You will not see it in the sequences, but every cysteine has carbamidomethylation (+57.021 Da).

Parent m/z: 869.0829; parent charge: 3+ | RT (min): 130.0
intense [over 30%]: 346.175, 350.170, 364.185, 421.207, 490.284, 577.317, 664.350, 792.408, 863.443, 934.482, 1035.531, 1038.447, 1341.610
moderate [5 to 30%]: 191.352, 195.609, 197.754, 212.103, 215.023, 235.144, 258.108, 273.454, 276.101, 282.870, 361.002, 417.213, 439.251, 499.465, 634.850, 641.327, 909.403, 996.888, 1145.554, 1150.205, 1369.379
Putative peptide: LSYVALDFEQEM[Oxidation]QTAAQSSTLEK (0.90)
Elemental formula: C112H177N27O42S
Error: +0.1 ppm
Intensity explained: 52%
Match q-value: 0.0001
Matched peaks: [(258.108, "internal EQ"), (276.101, "internal M[Oxidation]Q"), (346.175, "b3-H2O"), (350.170, "internal SYV"), (364.185, "b3"), (421.207, "internal SYVA"), (490.284, "y4"), (577.317, "y5"), (664.350, "y6"), (792.408, "y7"), (863.443, "y8"), (934.482, "y9"), (1035.531, "y10")]

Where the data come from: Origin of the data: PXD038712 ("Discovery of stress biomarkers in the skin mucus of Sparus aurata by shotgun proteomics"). Sample source (organism): Sparus aurata. The sample: material: skin mucus; treatment: hypoxia. The peptides result from digestion with trypsin. Spectra from Q Exactive.